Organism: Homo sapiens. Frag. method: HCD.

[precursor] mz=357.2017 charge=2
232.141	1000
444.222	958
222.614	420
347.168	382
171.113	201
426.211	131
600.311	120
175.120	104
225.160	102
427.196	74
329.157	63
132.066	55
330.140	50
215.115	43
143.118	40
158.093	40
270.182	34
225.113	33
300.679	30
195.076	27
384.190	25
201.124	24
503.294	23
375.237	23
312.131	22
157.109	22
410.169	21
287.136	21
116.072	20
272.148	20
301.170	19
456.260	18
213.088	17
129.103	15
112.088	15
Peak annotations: 175.120 y1 | 232.141 y2 | 347.168 y3 | 444.222 y4 | 222.614 y4++ | 272.148 y5++ | 600.311 y6 | 171.113 b2 | 270.182 b3 | 157.109 y1-H2O | 158.093 y1-NH3 | 215.115 y2-NH3 | 329.157 y3-H2O | 330.140 y3-NH3 | 426.211 y4-H2O | 427.196 y4-NH3 | 143.118 a2 | 213.088 internal PN[+0.9840] | 112.088 immonium R-NH3
Best hit: LGVPN[+0.9840]GR (0.99)
Modifications: deamidation on N5; Chemical formula: C30H52N10O10; Theoretical neutral mass: 712.3868 Da; Backbone bonds with an ion: 6 of 6; Observed mass: 712.389 Da; Stretches of unproven order: none